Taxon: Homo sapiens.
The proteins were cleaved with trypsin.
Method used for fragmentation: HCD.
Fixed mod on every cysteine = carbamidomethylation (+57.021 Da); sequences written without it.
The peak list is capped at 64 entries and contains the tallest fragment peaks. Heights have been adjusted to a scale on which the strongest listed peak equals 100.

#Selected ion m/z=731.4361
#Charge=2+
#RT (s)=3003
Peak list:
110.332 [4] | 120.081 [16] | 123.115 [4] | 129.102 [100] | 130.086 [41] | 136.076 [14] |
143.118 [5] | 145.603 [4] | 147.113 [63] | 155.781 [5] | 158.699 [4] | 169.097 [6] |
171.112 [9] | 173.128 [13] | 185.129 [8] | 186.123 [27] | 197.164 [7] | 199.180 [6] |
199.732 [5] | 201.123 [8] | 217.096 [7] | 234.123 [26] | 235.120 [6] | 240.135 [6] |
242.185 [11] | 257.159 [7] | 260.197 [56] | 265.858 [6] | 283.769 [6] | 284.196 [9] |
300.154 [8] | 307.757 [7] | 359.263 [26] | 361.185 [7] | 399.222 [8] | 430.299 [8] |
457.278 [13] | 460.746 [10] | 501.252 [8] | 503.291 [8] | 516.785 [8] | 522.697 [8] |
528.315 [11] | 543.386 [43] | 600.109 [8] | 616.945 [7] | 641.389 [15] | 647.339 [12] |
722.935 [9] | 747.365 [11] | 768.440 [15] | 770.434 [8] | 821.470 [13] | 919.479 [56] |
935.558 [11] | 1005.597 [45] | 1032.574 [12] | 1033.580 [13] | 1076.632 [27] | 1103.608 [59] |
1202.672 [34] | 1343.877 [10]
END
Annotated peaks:
m/z 147.113: y1+
m/z 260.197: y2+
m/z 359.263: y3+
m/z 430.299: y4+
m/z 543.386: y5+
m/z 821.470: y7+
m/z 1005.597: y9+
m/z 1076.632: y10+
m/z 186.123: b2+
m/z 457.278: b5+
m/z 528.315: b6+
m/z 641.389: b7+
m/z 919.479: b9+
m/z 1032.574: b10+
m/z 516.785: b10++
m/z 1103.608: b11+
m/z 1202.672: b12+
m/z 129.102: y1-H2O+
m/z 130.086: y1-NH3+
m/z 242.185: y2-H2O+
m/z 169.097: b2-NH3+
m/z 722.935: prec-NH3++
m/z 143.118: int AV-CO
m/z 171.112: int AV
m/z 173.128: int SL-CO
m/z 185.129: int LA
m/z 201.123: int SL
m/z 284.196: int LAV
m/z 300.154: int DLA
m/z 399.222: int DLAV
m/z 136.076: imm Y
m/z 1033.580: b10+ 13C
Possible identities:
  KGSLAALYDLAVLK (0.99)
PTMs: none | Monoisotopic mass: 1460.8603 Da | Error: -1.8 ppm | Organism: Homo sapiens | Precursor neutral mass: 1460.858 Da | Residues whose order the peaks leave open: K1-G2, S3-L4, Y8-D9